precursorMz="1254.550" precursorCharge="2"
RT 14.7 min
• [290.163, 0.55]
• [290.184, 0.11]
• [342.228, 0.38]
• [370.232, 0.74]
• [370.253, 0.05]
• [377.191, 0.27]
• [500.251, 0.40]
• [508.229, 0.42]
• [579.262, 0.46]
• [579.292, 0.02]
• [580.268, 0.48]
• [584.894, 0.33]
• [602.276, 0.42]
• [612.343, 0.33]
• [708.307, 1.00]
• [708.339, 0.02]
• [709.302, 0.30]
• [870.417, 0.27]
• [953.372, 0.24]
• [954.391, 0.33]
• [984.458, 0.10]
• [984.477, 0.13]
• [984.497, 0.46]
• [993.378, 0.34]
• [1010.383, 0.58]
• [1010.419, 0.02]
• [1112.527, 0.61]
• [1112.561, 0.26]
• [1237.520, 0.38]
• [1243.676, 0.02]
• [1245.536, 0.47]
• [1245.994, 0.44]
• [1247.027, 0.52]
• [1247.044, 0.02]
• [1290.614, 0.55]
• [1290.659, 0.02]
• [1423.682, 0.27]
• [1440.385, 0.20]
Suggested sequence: (+57.02)-IAQLEEELEEEQGNMEAMSDR
Confidence: very low, 35%
Other candidates: none
Observed mass: 2507.085 Da
Identified fragments:
* 708.307 = y6
* 579.262 = y5
* 508.229 = y4
* 612.343 = b5
* 1112.561 = b9
* 1010.419 = y9

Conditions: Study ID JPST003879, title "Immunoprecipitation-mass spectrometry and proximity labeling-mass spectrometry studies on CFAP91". The sample is from Mus musculus. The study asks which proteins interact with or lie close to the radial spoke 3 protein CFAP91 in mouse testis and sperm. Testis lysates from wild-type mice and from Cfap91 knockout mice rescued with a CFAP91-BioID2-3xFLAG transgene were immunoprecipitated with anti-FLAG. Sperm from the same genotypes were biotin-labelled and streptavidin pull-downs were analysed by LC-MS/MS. The sample: method: nanoLC-MS/MS, timsTOF Pro. Peptides were generated by digestion with trypsin.